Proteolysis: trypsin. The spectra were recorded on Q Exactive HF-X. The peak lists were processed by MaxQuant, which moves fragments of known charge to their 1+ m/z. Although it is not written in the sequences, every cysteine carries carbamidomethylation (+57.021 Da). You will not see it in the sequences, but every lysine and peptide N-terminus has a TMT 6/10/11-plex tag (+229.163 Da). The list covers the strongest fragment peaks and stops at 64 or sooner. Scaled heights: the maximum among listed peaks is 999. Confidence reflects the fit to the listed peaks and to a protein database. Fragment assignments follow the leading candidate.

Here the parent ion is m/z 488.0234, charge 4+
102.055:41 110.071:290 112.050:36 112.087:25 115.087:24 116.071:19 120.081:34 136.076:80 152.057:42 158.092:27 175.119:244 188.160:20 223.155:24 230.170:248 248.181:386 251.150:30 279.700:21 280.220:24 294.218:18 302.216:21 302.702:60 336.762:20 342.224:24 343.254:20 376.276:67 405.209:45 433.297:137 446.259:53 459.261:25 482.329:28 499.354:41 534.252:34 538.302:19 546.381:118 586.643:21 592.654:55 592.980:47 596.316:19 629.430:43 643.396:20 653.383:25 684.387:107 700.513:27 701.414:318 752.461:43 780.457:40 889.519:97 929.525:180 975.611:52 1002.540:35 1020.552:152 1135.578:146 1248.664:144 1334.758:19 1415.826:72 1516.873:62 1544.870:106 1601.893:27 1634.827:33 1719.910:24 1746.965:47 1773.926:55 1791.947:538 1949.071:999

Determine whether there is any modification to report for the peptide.
No, none.

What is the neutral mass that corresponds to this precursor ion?
The neutral mass is 1948.064 Da, from (m/z − 1.00728) × 4.

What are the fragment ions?
175.12 -> y1 +R, 405.21 -> y3 +TE, 534.25 -> y4 +E, 446.26 -> y5²⁺ +K, 1020.55 -> y6 +E, 1135.58 -> y7 +D, 1248.66 -> y8 +L, 343.25 -> b1 +L, 499.35 -> b2 +R, 701.41 -> b4 +SD, 929.53 -> b6 +LD, 1415.83 -> b8 +EK, 1544.87 -> b9 +E, 158.09 -> y1-NH3, 1002.54 -> y6-H2O, 482.33 -> b2-NH3, 684.39 -> b4-NH3, 1516.87 -> a9, 1949.07 -> prec, 102.06 -> E immonium, 112.09 -> R-NH3 immonium, 230.17 -> intact tag

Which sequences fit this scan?
LRSDLDEKETER
Probability correct: 99%
Runners-up: nothing close

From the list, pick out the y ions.
y1, y3, y4, y5, y6, y7 and y8.